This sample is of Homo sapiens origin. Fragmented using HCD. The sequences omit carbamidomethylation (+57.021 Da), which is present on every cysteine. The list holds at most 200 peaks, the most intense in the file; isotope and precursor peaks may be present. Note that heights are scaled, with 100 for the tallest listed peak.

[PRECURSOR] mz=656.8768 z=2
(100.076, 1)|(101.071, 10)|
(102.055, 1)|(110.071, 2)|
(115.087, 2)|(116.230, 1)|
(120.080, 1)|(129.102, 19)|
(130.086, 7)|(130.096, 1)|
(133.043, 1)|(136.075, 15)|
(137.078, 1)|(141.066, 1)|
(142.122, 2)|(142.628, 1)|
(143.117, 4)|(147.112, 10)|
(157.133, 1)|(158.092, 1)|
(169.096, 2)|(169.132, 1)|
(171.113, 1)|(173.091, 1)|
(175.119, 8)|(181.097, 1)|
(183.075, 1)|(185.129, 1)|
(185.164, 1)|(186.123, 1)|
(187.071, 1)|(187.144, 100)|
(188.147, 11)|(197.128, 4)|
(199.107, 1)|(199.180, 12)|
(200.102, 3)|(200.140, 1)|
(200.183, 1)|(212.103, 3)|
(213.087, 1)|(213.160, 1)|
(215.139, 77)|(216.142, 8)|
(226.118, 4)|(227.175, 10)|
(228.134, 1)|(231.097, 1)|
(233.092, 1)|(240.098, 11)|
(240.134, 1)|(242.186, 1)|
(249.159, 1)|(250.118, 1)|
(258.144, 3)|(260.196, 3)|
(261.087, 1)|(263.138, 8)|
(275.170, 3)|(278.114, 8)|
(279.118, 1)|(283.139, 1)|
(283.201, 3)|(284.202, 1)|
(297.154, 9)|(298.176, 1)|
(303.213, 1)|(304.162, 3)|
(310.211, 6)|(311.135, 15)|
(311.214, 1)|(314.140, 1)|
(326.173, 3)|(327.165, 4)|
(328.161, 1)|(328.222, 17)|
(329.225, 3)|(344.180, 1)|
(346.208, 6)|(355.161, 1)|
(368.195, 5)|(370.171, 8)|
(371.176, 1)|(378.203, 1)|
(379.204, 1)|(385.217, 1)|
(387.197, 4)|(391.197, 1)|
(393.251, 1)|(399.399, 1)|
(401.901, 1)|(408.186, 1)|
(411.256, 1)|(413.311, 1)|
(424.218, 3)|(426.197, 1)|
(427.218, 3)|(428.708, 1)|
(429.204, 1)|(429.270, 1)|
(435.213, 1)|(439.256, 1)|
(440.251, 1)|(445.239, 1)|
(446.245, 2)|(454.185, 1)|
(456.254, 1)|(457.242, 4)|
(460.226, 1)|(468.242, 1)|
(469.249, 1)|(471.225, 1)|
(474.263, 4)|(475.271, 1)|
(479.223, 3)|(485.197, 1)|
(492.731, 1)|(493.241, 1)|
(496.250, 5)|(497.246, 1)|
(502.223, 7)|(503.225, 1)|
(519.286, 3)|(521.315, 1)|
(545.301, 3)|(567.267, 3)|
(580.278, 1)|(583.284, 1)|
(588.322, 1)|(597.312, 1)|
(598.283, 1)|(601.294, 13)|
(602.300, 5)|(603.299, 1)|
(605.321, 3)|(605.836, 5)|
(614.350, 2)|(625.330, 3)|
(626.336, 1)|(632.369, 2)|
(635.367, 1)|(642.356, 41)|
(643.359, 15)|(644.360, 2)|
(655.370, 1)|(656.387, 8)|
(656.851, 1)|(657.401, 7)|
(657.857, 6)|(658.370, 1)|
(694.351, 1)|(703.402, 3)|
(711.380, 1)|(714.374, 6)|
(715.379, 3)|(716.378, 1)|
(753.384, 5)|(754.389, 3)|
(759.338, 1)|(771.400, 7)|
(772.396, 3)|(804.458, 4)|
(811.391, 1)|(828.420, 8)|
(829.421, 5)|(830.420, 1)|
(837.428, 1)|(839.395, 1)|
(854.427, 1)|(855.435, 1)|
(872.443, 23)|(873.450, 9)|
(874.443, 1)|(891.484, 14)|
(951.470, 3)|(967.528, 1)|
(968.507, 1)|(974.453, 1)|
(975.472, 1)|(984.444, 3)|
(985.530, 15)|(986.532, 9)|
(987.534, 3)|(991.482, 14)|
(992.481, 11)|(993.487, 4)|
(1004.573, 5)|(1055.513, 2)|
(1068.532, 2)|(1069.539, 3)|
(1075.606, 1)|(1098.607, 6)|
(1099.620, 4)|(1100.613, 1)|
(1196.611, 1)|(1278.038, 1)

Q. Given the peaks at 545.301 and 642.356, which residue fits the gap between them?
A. With a residue mass of 97.053, proline (P) matches the gap of 97.055.

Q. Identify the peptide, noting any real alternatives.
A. TLILTEPAQAQK
Confidence: almost certain

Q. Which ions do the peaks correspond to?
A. 101.071 Imm-Q, 102.055 Imm-E, 129.102 y1-H2O, 130.086 y1-NH3, 147.112 y1, 169.096 int. PA, 187.144 a2, 188.147 a2 M+1, 197.128 b2-H2O, 199.180 int. LI-CO, 200.102 int. AQ, 200.183 int. LI-CO M+1, 213.087 int. TE-H2O, 215.139 b2, 216.142 b2 M+1, 227.175 int. LI, 231.097 int. TE, 258.144 y2-NH3, 275.170 y2, 297.154 int. PAQ, 310.211 b3-H2O, 311.214 b3-H2O M+1, 326.173 int. LTE-H2O, 328.161 int. QAQ, 328.222 b3, 329.225 b3 M+1, 344.180 int. LTE, 346.208 y3, 368.195 int. PAQA, 426.197 int. EPAQ, 456.254 y4-H2O, 457.242 y4-NH3, 474.263 y4, 496.250 int. PAQAQ, 545.301 y5, 625.330 y6-NH3, 626.336 y6-NH3 M+1, 642.356 y6, 643.359 y6 M+1, 644.360 y6 M+2, 753.384 y7-H2O, 754.389 y7-H2O M+1, 771.400 y7, 772.396 y7 M+1, 854.427 y8-H2O, 872.443 y8, 873.450 y8 M+1, 968.507 y9-NH3, 985.530 y9, 986.532 y9 M+1, 987.534 y9 M+2, 1098.607 y10, 1099.620 y10 M+1, 1100.613 y10 M+2

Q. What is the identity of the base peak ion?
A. m/z 187.144 = a2; the first 2 residues (TL), charge 1+, minus CO.

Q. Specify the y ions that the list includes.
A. y1, y2, y3, y4, y5, y6, y7, y8, y9 and y10.

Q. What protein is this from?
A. Integrator complex subunit 3 (INTS3, Q68E01), residues 95 to 106.